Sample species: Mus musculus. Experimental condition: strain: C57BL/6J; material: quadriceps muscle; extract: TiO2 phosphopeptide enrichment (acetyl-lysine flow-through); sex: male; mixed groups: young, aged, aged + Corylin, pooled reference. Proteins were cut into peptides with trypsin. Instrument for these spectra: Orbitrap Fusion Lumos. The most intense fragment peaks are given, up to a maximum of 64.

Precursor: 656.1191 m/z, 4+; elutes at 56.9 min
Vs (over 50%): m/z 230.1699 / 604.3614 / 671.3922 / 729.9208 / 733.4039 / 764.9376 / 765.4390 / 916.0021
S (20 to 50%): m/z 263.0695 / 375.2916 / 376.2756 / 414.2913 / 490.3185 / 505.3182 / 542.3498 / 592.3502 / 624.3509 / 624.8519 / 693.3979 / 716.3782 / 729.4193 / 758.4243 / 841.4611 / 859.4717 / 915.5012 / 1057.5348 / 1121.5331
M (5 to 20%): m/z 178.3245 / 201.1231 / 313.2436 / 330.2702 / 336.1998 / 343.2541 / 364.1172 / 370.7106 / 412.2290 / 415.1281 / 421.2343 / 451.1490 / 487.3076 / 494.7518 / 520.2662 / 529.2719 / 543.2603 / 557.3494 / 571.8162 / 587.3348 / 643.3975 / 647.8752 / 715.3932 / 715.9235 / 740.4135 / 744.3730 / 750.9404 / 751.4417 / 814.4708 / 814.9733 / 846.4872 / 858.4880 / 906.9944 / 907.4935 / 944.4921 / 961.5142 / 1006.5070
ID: [TMT6plex]-VLDRPGPPEGPLAVSDVTSEK[TMT6plex]
Reliability: very high
Chemical formula: C110[13C]8H195N27[15N]2O37
Theoretical neutral mass: 2620.4478 Da
Precursor error: -0.2 ppm
Source protein: Titin (Ttn, A2ASS6)
Taxon: Mus musculus
Residues whose order the peaks leave open: V1-D3, R4-G10, P11-L12
Explained peaks: 230.1699 [cleaved tag] | 376.2756 [y1] | 487.3076 [y2-H2O] | 505.3182 [y2] | 557.3494 [b3] | 592.3502 [y3] | 624.3509 [b10(2+)] | 624.8519 [b10(2+)+i] | 693.3979 [y4] | 729.4193 [b12(2+)] | 729.9208 [b12(2+)+i] | 764.9376 [b13(2+)] | 765.4390 [b13(2+)+i] | 814.4708 [b14(2+)] | 814.9733 [b14(2+)+i] | 906.9944 [b16-NH3(2+)] | 907.4935 [y6] | 915.5012 [b16(2+)]